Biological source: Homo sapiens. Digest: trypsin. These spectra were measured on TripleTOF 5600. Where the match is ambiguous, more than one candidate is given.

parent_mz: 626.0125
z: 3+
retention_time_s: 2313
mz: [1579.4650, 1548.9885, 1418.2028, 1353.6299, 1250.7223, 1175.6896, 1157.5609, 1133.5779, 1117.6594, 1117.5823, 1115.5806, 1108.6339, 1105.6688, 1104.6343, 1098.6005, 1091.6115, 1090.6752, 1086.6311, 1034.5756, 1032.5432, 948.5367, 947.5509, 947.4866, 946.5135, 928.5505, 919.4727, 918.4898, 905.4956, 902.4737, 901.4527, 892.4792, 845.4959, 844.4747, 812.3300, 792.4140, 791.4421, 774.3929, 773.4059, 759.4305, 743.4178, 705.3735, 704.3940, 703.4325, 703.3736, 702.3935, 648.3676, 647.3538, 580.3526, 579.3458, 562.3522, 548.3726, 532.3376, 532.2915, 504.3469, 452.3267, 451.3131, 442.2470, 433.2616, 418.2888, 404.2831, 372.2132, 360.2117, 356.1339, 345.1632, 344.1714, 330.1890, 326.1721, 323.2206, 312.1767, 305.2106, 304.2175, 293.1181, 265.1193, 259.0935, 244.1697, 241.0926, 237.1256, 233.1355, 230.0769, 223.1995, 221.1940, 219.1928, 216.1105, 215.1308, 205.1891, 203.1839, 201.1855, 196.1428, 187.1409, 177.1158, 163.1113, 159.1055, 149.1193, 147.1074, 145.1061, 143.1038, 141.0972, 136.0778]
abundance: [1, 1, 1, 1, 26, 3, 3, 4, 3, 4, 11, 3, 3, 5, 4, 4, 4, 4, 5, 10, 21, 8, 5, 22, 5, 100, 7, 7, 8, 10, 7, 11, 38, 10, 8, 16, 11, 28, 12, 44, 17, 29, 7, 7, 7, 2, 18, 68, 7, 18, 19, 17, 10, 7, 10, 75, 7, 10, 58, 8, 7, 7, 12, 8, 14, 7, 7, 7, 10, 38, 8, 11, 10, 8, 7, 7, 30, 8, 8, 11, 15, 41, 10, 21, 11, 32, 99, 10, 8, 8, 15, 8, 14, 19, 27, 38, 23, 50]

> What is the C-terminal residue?
That is lysine (K).

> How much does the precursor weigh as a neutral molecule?
Multiplying (m/z − 1.00728) by 3 gives a neutral mass of 1875.016 Da.

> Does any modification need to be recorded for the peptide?
Yes. To be listed: an iTRAQ 8-plex tag on the N-terminus and an iTRAQ 8-plex tag on K11.

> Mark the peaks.
y1 451.3131; y2 580.3526; y3 743.4178; y3++ 372.2132; y4 844.4747; b1 418.2888; b2 532.3376; b3 647.3538; b4 704.3940; b6 919.4727; b7 1032.5432; y2-H2O 562.3522; b5-H2O 773.4059; b5-NH3 774.3929; b6-H2O 901.4527; b8-H2O 1115.5806; a2 504.3469; Y immonium 136.0778; whole tag 305.2106

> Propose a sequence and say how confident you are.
{"(+304.21)-LNDGSQITYEK(+304.21)": 0.99}